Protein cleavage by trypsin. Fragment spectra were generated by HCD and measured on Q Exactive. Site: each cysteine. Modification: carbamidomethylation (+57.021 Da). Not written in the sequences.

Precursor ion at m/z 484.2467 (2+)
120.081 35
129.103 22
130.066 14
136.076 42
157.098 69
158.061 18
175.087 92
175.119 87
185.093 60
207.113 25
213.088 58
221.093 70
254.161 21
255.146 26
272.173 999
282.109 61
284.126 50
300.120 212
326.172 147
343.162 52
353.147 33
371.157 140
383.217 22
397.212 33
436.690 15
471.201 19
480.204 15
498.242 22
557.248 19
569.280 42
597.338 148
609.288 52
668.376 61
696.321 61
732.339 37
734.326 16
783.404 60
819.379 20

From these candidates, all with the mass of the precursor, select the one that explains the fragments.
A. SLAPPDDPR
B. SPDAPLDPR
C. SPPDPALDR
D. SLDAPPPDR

B; SPDAPLDPR. Match counts for b and y ions: 3 for A, 9 for B, 3 for C and 1 for D.

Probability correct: 0.99
Ions assigned:
- a2, 157.098
- y1, 175.119
- b2, 185.093
- int(PD), 213.088
- y2-H2O, 254.161
- y2-NH3, 255.146
- y2, 272.173
- b3-H2O, 282.109
- int(PDA), 284.126
- b3, 300.120
- int(PLD), 326.172
- a4, 343.162
- b4-H2O, 353.147
- b4, 371.157
- int(DAPL), 397.212
- y5, 597.338
- int(PDAPLD), 609.288
- y6, 668.376
- b7, 696.321
- y7, 783.404